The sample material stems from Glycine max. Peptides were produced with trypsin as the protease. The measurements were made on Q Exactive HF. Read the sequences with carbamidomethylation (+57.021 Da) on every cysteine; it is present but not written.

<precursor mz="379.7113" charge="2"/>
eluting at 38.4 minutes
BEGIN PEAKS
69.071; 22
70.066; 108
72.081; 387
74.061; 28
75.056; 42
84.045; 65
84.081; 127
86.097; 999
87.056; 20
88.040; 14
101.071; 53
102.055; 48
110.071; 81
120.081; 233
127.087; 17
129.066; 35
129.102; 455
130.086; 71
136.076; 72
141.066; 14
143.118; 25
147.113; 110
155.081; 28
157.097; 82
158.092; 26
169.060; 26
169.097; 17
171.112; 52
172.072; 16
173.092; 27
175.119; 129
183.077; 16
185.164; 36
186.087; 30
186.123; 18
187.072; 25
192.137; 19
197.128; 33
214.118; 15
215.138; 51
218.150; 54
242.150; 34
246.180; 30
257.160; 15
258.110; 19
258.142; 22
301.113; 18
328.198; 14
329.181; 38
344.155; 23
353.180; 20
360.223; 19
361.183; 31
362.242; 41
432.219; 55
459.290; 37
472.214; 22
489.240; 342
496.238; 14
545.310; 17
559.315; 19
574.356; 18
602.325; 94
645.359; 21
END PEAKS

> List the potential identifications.
GVIGAGER (very strong, 99%)

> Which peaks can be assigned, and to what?
72.081 -> Imm-V, 84.045 -> Imm-E-H2O, 86.097 -> Imm-L/I, 101.071 -> internal GA-CO, 102.055 -> Imm-E, 129.066 -> internal GA, 129.102 -> a2, 143.118 -> internal IG-CO, 157.097 -> b2, 158.092 -> y1-NH3, 169.060 -> internal GE-H2O, 171.112 -> internal IG, 175.119 -> y1, 186.087 -> internal GAG, 187.072 -> internal GE, 242.150 -> internal IGA, 258.110 -> internal AGE, 344.155 -> y3-NH3, 361.183 -> y3, 432.219 -> y4, 472.214 -> y5-NH3, 489.240 -> y5, 602.325 -> y6

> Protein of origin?
threonine synthase (LOC100788585, Q2Q021), residues 446 to 453.

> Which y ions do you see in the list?
y1, y3, y4, y5 and y6.

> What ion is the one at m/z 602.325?
m/z 602.325 corresponds to y6, i.e. the last 6 residues (IGAGER), charge 1+.